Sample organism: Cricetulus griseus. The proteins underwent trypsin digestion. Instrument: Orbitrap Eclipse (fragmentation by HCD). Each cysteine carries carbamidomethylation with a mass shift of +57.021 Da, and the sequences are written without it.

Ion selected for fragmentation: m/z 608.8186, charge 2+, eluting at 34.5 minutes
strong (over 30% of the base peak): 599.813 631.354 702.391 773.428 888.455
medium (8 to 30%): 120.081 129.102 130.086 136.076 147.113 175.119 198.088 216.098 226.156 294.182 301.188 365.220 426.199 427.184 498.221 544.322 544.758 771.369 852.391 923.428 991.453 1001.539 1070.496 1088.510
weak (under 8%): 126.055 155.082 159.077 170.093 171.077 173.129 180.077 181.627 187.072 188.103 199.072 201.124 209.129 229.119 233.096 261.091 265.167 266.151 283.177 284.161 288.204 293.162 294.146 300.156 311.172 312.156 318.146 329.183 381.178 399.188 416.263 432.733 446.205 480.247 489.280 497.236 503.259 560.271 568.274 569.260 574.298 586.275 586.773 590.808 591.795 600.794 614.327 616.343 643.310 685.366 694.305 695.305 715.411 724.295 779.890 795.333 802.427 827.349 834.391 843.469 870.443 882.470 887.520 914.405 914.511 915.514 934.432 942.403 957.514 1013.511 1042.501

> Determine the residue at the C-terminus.
R, that is, arginine.

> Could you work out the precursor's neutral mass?
In daltons, 1215.623, from (m/z − 1.00728) × 2.

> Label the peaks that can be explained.
599.813 p-H2O²⁺
702.391 y6
631.354 y5
888.455 y8
773.428 y7
1001.539 y9
427.184 b4-NH3
175.119 y1
426.199 b4-H2O
216.098 b2
198.088 b2-H2O
498.221 b5-NH3
544.322 y4
301.188 a3
311.172 b3-H2O
312.156 b3-NH3
188.103 a2
416.263 y3
329.183 b3
288.204 y2
229.119 LD internal
199.072 b2-NH3
568.274 b6-H2O
497.236 b5-H2O
300.156 LDA internal
569.260 b6-NH3
614.327 y5-NH3
173.129 SL-CO internal
187.072 DA internal
201.124 SL internal
159.077 AS internal
685.366 y6-NH3
870.443 y8-H2O

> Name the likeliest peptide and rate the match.
QSLDAASQQLR - 99%
Apparently also in the isolation window: KPGYGAYDAFK (2+), giving y1 147.113, b2 226.156, b3 283.177, y2 294.182, y3 365.220, y4 480.247, b5 503.259, b6 574.298, y5 643.310, y7 771.369, b8 852.391, b9 923.428, y8 934.432, y9 991.453, b10 1070.496, y10 1088.510